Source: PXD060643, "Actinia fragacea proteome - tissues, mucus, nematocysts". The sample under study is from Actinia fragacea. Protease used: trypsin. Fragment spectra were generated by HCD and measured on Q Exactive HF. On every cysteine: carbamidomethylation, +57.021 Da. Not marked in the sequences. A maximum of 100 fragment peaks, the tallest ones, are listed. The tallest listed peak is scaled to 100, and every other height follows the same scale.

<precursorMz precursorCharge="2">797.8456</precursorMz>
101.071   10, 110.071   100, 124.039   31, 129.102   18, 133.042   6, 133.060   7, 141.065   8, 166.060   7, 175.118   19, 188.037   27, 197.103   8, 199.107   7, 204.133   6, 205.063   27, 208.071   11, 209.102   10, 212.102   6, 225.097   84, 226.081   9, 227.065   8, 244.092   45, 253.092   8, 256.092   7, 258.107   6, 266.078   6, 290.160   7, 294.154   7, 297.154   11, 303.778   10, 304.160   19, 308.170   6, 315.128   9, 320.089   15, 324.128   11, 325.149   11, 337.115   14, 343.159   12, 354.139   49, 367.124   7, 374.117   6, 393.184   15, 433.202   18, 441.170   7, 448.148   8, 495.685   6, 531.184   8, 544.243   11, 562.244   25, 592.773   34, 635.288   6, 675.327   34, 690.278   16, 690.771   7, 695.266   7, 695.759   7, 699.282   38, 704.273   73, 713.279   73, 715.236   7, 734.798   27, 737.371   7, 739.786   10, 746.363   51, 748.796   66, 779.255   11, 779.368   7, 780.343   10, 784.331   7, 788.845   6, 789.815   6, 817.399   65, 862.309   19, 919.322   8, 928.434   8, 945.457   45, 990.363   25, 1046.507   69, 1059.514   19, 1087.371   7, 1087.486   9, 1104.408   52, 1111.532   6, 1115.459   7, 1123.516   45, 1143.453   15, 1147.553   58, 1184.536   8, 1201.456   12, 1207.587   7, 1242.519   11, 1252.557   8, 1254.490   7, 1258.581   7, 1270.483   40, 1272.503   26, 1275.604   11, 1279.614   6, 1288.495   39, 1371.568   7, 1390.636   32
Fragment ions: 175.118: y1; 304.160: y2; 433.202: y3; 562.244: y4; 675.327: y5; 746.363: y6; 817.399: y7; 945.457: y8; 1046.507: y9; 1147.553: y10; 1275.604: y11; 1390.636: y12; 205.063: b2; 320.089: b3; 448.148: b4; 928.434: y8-NH3; 1258.581: y11-NH3; 141.065: b2-CH4SO; 256.092: b3-CH4SO; 531.184: b5-H2O; 788.845: precursor-H2O²⁺; 101.071: Imm-Q
Candidate: GM(+15.99)DQTTQAALEEER [probable]
Chemical formula: C62H103N19O28S; Calculated mass: 1593.6941 Da; Matched intensity: 28%; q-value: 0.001; Neutral mass: 1593.677 Da; Order not fixed by the main ion series: G1-M2